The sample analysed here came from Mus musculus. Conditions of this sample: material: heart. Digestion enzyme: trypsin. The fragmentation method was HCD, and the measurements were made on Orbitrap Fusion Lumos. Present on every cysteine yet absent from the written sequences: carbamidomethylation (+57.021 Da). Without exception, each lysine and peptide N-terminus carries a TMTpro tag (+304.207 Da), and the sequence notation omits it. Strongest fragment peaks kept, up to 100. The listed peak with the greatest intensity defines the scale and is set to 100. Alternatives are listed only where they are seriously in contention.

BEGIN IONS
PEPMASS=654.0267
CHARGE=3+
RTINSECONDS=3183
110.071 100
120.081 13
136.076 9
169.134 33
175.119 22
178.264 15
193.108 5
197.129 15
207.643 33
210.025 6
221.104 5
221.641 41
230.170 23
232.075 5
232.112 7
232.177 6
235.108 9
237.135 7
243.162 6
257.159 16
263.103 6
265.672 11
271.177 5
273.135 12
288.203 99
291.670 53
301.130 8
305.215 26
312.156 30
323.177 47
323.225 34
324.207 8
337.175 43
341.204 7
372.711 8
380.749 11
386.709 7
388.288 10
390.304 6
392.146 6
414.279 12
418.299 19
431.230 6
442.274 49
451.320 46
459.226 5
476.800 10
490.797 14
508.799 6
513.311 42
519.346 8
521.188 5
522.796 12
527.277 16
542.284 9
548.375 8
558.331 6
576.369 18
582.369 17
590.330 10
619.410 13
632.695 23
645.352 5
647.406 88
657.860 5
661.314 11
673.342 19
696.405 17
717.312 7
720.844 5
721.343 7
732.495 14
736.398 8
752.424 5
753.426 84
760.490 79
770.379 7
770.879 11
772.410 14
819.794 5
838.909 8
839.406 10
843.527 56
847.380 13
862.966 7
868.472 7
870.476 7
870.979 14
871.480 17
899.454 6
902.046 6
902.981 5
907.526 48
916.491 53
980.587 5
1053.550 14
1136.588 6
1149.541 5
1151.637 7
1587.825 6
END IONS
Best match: LTGAIM(+15.99)HYGNMK (confidence 99%)
Mods: oxidation on M6
Elemental formula: C74[13C]14H144N18[15N]4O23S2
Calculated monoisotopic mass: 1959.0567 Da
Intensity explained: 42%
Backbone bonds with an ion: 10 of 11
Protein match: Myosin-6 (Myh6, Q02566)
Position in protein: 353-364
Organism: Mus musculus
Observed mass: 1959.058 Da
Residues the ladder does not order: N10-M11
What each peak is:
* 110.07 = imm. H
* 136.08 = imm. Y
* 305.22 = intact tag
* 390.30 = a1
* 418.30 = b1
* 451.32 = y1
* 519.35 = b2
* 522.80 = b7(2+)
* 527.28 = y6(2+)
* 548.38 = a3
* 576.37 = b3
* 619.41 = a4
* 632.70 = parent-CH4SO(3+)
* 647.41 = b4
* 696.41 = y3
* 732.50 = a5
* 736.40 = y4-NH3
* 753.43 = y4
* 760.49 = b5
* 843.53 = b6-CH4SO
* 907.53 = b6
* 916.49 = y5
* 980.59 = b7-CH4SO
* 1053.55 = y6
* 1136.59 = y7-CH4SO